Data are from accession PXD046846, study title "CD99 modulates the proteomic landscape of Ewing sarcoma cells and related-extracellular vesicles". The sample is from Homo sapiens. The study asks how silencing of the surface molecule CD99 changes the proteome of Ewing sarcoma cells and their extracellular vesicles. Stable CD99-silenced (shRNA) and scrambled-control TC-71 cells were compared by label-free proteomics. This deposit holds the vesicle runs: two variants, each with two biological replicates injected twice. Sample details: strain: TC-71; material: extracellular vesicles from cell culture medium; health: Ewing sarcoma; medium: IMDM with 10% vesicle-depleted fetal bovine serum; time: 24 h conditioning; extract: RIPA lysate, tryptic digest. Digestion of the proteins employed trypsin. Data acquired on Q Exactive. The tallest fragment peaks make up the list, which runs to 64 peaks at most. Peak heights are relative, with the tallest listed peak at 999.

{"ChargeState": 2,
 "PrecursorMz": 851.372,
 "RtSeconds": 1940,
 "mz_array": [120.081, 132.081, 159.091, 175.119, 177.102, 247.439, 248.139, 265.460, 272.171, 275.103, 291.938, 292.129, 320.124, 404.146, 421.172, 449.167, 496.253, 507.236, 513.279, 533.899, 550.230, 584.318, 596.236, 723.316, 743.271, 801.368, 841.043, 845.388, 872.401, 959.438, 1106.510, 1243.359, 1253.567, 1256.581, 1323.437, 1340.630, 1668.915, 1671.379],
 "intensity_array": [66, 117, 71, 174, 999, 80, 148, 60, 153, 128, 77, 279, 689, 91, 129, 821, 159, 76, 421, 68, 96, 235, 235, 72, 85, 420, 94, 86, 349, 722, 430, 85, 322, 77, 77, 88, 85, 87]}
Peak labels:
m/z 120.081: imm. F
m/z 175.119: y1
m/z 177.102: a1
m/z 272.171: y2
m/z 292.129: a2
m/z 320.124: b2
m/z 421.172: a3
m/z 449.167: b3
m/z 496.253: y5-NH3
m/z 513.279: y5
m/z 584.318: y6
m/z 596.236: b4
m/z 801.368: y8
m/z 872.401: y9
m/z 959.438: y10
m/z 1106.510: y11
m/z 1253.567: y12
Peptide: [Carbamidomethyl]-FDEFFSAGC[Carbamidomethyl]APGSPR
Confidence in the match: moderate
Close rivals: FD[Carbamidomethyl]EFFSAGC[Carbamidomethyl]APGSPR [very weak]
Observed mass: 1700.729 Da